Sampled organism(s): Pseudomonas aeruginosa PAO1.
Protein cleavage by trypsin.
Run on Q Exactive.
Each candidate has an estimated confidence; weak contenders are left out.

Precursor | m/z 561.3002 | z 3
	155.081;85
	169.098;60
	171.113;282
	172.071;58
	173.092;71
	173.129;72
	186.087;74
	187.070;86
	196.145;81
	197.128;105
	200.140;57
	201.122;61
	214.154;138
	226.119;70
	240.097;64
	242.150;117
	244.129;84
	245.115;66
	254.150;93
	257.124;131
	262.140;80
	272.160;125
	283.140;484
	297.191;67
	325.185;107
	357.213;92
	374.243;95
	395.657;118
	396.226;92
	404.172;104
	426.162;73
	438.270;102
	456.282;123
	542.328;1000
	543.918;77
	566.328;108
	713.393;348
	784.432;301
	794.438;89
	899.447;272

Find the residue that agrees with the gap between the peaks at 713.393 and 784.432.
Peak-to-peak difference 71.039; matches alanine (A), residue mass 71.037.

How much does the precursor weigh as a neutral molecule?
1680.879 Da, found by subtracting 1.00728 from the m/z and multiplying the difference by 3.

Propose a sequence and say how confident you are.
#1 VATALQQADAGNPANLK: firm, 99%

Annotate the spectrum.
155.08,int(AT-H2O)
169.10,int(PA)
171.11,b2
172.07,int(GN)
173.09,int(AT)
186.09,int(AN)
187.07,int(AD)
214.15,int(LQ-CO)
226.12,int(ATA-H2O)
242.15,int(LQ)
244.13,int(ATA)
254.15,b3-H2O
257.12,int(QQ)
272.16,b3
283.14,int(NPA)
325.19,b4-H2O
357.21,y3-NH3
374.24,y3
396.23,int(PANL)
438.27,b5-H2O
456.28,b5
542.33,y5
566.33,b6-H2O
713.39,y7
784.43,y8
899.45,y9

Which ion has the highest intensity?
The peak at m/z 542.328 comes from y5, that is, the last 5 residues (PANLK), charge 1+.

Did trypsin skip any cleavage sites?
None present.

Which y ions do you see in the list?
y3, y5, y7, y8 and y9.